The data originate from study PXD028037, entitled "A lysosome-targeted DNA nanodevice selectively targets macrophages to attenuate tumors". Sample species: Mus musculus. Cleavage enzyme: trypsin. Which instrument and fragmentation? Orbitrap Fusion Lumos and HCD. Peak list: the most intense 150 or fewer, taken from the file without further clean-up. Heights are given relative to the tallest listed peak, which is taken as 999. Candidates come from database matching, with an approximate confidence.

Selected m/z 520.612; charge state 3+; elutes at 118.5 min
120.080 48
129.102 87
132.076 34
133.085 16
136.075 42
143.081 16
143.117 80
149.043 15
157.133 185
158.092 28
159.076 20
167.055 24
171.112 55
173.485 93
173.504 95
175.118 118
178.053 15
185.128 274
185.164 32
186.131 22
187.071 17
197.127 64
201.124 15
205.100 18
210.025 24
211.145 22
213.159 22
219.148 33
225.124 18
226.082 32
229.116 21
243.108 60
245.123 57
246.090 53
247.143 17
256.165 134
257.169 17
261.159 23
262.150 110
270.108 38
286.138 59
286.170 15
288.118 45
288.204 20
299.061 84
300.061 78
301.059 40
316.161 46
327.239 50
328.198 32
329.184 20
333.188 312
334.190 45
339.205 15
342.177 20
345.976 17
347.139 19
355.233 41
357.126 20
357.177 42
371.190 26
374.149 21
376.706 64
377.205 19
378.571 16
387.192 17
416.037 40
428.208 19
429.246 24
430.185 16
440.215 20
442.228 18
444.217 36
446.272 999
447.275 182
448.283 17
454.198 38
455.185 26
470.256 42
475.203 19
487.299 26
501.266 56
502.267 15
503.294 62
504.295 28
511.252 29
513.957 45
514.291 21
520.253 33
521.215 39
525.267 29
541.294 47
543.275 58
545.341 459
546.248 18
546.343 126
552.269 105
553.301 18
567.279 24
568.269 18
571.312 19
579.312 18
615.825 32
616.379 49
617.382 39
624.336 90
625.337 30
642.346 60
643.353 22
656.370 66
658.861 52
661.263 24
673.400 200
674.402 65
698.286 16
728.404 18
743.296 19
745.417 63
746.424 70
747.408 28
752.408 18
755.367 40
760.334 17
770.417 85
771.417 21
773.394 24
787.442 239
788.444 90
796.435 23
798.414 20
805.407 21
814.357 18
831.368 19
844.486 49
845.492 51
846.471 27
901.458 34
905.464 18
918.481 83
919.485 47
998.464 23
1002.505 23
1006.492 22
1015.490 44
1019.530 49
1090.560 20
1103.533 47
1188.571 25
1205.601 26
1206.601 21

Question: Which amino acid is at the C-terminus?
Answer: R (arginine).

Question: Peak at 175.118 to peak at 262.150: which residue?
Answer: Observed 87.032, residue mass 87.032, matched to serine (S).

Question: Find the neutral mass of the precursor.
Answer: First m/z − 1.00728, then × 3: 1558.814 Da.

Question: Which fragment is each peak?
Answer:
| m/z | ion |
|---|---|
| 175.118 | y1 |
| 262.150 | y2 |
| 333.188 | y3 |
| 446.272 | y4 |
| 545.341 | y5 |
| 673.400 | y6 |
| 787.442 | y7 |
| 918.481 | y8 |
| 1019.530 | y9 |
| 1090.560 | y10 |
| 1205.601 | y11 |
| 185.128 | b2 |
| 256.165 | b3 |
| 355.233 | b4 |
| 470.256 | b5 |
| 541.294 | b6 |
| 642.346 | b7 |
| 773.394 | b8 |
| 1015.490 | b10 |
| 158.092 | y1-NH3 |
| 245.123 | y2-NH3 |
| 316.161 | y3-NH3 |
| 429.246 | y4-NH3 |
| 656.370 | y6-NH3 |
| 328.198 | y6-H2O 2+ |
| 770.417 | y7-NH3 |
| 901.458 | y8-NH3 |
| 1002.505 | y9-NH3 |
| 501.266 | y9-H2O 2+ |
| 1188.571 | y11-NH3 |
| 624.336 | b7-H2O |
| 755.367 | b8-H2O |
| 998.464 | b10-NH3 |
| 157.133 | a2 |
| 327.239 | a4 |
| 143.081 | internal AA |
| 143.117 | internal AV-CO |
| 159.076 | internal AS |
| 171.112 | internal AV |
| 185.164 | internal VL-CO |
| 187.071 | internal DA |
| 213.159 | internal VL |
| 243.108 | internal NQ |
| 246.090 | internal MN |
| 270.108 | internal DAT-H2O |
| 286.138 | internal AVD |
| 288.118 | internal DAT |
| 342.177 | internal NQV |
| 347.139 | internal TMN |
| 374.149 | internal MNQ |
| 186.131 | b2 M+1 |
| 257.169 | b3 M+1 |
| 334.190 | y3 M+1 |
| 447.275 | y4 M+1 |
| 448.283 | y4 M+2 |
| 546.343 | y5 M+1 |
| 625.337 | b7-H2O M+1 |
| 643.353 | b7 M+1 |
| 674.402 | y6 M+1 |
| 771.417 | y7-NH3 M+1 |
| 788.444 | y7 M+1 |
| 919.485 | y8 M+1 |
| 1206.601 | y11 M+1 |

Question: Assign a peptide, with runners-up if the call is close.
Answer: LAAVDATMNQVLASR [99%]
Likely interfering peptide: QLDDLKVELSQLR (3+), giving y2 288.204, b3 357.177, y4 503.294, y5 616.379, y6 745.417, y7 844.486